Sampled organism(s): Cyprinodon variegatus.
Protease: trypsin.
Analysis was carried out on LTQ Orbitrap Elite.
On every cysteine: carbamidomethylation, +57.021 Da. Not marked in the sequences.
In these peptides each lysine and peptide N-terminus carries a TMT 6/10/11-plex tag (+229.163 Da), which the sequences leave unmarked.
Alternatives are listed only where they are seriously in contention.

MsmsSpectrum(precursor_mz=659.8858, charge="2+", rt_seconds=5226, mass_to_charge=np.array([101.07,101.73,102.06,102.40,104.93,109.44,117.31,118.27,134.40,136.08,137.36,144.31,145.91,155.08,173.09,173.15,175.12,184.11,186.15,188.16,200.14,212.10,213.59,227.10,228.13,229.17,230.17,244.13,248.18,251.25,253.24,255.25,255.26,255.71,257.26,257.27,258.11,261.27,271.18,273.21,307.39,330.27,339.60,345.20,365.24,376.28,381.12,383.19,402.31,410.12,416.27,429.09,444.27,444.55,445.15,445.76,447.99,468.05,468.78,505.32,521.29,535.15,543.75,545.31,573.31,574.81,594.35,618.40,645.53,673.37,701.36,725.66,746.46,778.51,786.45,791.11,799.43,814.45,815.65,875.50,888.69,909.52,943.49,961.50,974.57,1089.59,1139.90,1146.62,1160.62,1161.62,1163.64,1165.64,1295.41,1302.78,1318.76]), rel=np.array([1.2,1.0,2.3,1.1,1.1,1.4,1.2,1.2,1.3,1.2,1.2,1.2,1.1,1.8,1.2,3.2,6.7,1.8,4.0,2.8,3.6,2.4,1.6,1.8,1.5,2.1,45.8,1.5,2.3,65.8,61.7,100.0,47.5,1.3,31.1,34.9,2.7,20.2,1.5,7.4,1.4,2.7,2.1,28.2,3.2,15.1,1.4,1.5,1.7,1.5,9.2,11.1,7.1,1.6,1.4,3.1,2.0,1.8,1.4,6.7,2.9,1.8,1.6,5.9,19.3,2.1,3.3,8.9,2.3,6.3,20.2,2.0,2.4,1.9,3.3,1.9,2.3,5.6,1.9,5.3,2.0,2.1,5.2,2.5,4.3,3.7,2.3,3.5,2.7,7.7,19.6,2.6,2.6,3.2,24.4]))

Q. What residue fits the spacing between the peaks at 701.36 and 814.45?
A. Spacing 113.09 -> leucine or isoleucine (L/I), residue mass 113.08.

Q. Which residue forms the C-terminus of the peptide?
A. Lysine, i.e. K.

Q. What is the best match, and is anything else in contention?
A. DVEQLEK
Probability: 98%
Not ruled out: none

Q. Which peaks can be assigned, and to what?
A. immonium Q at 101.07 | immonium E at 102.06 | cleaved tag at 230.17 | b1 at 345.20 | y1 at 376.28 | a2 at 416.27 | b2 at 444.27 | y2 at 505.32 | a3 at 545.31 | b3 at 573.31 | y3 at 618.40 | a4 at 673.37 | b4 at 701.36 | y4 at 746.46 | a5 at 786.45 | b5 at 814.45 | y5 at 875.50 | b6 at 943.49 | y6 at 974.57 | parent at 1318.76